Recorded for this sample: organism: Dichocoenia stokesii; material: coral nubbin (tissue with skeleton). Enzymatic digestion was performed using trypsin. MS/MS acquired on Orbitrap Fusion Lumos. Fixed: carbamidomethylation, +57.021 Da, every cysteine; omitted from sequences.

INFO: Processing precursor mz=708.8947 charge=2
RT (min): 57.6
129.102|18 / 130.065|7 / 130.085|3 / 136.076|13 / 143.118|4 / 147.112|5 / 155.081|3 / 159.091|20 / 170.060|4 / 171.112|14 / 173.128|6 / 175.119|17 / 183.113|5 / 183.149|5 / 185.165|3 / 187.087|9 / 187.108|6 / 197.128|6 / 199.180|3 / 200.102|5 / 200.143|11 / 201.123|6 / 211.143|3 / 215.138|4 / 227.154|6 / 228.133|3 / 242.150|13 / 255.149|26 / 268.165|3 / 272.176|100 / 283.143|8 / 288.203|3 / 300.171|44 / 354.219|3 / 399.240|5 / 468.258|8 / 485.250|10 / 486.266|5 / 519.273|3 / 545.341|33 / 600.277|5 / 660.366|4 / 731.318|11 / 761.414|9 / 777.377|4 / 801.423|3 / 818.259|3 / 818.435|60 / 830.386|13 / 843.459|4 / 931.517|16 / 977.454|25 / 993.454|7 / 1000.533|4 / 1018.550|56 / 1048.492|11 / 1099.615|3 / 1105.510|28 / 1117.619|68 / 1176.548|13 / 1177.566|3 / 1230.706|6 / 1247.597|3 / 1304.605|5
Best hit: WIVSIGTDGSILR
How sure: 99%
Modifications: none
Formula: C64H105N17O19
Theoretical neutral mass: 1415.7773 Da
Mass error: -1.7 ppm
Share of listed intensity explained: 61%
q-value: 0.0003
Order not shown by the fragments: G9-I11
Matched peaks: y1 = 175.119 | y2 = 288.203 | y5 = 545.341 | y6 = 660.366 | y7 = 761.414 | y8 = 818.435 | y9 = 931.517 | y10 = 1018.550 | y11 = 1117.619 | y12 = 1230.706 | b2 = 300.171 | b3 = 399.240 | b4 = 486.266 | y10-18 = 1000.533 | y11-18 = 1099.615 | b4-18 = 468.258 | a2 = 272.176 | internal IG-28 = 143.118 | internal IG = 171.112 | internal SI-28 = 173.128 | internal SI-18 = 183.113 | internal VS = 187.108 | internal SI = 201.123 | immonium W = 159.091